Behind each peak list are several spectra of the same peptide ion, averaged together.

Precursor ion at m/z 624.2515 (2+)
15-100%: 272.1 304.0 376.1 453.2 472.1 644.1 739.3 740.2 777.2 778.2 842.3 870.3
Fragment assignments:
777.2: y8
272.1: b2 +RD
739.3: b8
870.3: b9 +M
453.2: b4-H2O
304.0: b6-H2O++
740.2: b8 isotope
778.2: y8 isotope
Rank 1: RDAQPGGGMDED
Estimated confidence: 0.90
Molecular formula: C47H74N16O22S
Matched intensity: 69%
Cleavages seen: 4 of 11

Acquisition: This sample is of Zea mays origin. Ions fragmented via HCD. The fragment scans are low resolution (about ±0.5 m/z).